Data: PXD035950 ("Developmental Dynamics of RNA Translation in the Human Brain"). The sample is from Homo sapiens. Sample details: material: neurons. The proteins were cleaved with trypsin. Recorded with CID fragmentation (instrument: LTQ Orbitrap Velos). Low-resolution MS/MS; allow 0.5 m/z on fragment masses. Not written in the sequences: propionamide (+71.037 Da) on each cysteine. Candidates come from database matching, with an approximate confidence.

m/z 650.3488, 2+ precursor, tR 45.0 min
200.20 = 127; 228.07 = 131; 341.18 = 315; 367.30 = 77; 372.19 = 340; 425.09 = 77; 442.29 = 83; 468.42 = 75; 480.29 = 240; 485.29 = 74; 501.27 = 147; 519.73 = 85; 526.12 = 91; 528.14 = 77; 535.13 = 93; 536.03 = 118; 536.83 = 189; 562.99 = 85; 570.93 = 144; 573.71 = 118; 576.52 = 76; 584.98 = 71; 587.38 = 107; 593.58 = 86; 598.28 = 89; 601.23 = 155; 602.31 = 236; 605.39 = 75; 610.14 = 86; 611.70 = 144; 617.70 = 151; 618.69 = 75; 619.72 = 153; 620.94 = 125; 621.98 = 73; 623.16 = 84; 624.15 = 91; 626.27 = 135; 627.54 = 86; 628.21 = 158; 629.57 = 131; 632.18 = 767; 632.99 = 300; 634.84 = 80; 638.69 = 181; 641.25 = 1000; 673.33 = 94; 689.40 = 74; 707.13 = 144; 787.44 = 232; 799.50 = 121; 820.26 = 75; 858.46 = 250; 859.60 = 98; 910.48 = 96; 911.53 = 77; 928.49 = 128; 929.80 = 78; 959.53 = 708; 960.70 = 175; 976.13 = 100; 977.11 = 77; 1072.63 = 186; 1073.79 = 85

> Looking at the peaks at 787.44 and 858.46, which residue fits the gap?
Here the gap is 71.02, a match for alanine (A) with its residue mass of 71.04.

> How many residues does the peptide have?
12 residues long.

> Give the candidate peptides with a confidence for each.
NLITANATEPQK 99%

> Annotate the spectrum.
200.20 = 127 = a(2); 228.07 = 131 = b(2); 341.18 = 315 = b(3); 367.30 = 77 = n/a; 372.19 = 340 = y(3); 425.09 = 77 = n/a; 442.29 = 83 = b(4); 468.42 = 75 = n/a; 480.29 = 240 = y(9)(2+); 485.29 = 74 = a(5); 501.27 = 147 = y(4); 519.73 = 85 = n/a; 526.12 = 91 = n/a; 528.14 = 77 = n/a; 535.13 = 93 = n/a; 536.03 = 118 = n/a; 536.83 = 189 = y(10)(2+); 562.99 = 85 = n/a; 570.93 = 144 = n/a; 573.71 = 118 = n/a; 576.52 = 76 = n/a; 584.98 = 71 = n/a; 587.38 = 107 = n/a; 593.58 = 86 = y(11)(2+); 598.28 = 89 = n/a; 601.23 = 155 = n/a; 602.31 = 236 = y(5); 605.39 = 75 = n/a; 610.14 = 86 = n/a; 611.70 = 144 = n/a; 617.70 = 151 = n/a; 618.69 = 75 = n/a; 619.72 = 153 = n/a; 620.94 = 125 = n/a; 621.98 = 73 = n/a; 623.16 = 84 = n/a; 624.15 = 91 = n/a; 626.27 = 135 = n/a; 627.54 = 86 = n/a; 628.21 = 158 = n/a; 629.57 = 131 = n/a; 632.18 = 767 = n/a; 632.99 = 300 = n/a; 634.84 = 80 = n/a; 638.69 = 181 = n/a; 641.25 = 1000 = p-H2O(2+); 673.33 = 94 = y(6); 689.40 = 74 = n/a; 707.13 = 144 = n/a; 787.44 = 232 = y(7); 799.50 = 121 = b(8); 820.26 = 75 = n/a; 858.46 = 250 = y(8); 859.60 = 98 = y(8) M+1; 910.48 = 96 = b(9)-H2O; 911.53 = 77 = n/a; 928.49 = 128 = b(9); 929.80 = 78 = n/a; 959.53 = 708 = y(9); 960.70 = 175 = y(9) M+1; 976.13 = 100 = n/a; 977.11 = 77 = n/a; 1072.63 = 186 = y(10); 1073.79 = 85 = y(10) M+1

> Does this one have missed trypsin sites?
No.

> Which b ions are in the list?
b2, b3, b4, b8 and b9.

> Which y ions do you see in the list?
y3, y4, y5, y6, y7, y8, y9, y10 and y11.